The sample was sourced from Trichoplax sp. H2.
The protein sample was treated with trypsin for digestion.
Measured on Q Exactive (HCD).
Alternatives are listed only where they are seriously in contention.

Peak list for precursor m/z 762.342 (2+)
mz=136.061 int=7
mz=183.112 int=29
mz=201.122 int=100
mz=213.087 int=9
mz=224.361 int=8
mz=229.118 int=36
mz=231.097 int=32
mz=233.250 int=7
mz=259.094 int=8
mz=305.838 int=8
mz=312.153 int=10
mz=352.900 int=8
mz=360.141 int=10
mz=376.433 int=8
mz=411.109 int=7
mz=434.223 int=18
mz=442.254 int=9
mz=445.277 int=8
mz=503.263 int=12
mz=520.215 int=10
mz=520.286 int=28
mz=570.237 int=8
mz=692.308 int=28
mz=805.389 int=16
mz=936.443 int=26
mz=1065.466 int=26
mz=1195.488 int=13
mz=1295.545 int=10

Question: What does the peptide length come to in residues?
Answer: Residues: 13.

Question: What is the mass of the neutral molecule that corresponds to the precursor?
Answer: By the relation M = (m/z − 1.00728) × 2, M is 1522.669 Da.

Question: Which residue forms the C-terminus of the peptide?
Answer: Residue: lysine (K).

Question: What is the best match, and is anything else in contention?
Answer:
* EVTEEMLEEASEK: 99%

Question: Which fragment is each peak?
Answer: 201.122 [a2], 213.087 [internal-TE-18], 229.118 [b2], 231.097 [internal-TE], 259.094 [internal-EE], 312.153 [b3-18], 360.141 [internal-TEE], 434.223 [y4], 570.237 [b5-18], 692.308 [y6], 805.389 [y7], 936.443 [y8], 1065.466 [y9], 1295.545 [y11]

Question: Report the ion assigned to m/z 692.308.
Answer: At m/z 692.308: y6, corresponding to the last 6 residues (EEASEK), charge 1+.

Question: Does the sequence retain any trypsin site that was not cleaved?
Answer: No.

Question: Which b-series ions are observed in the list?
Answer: b2.

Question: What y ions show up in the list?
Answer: y4, y6, y7, y8, y9 and y11.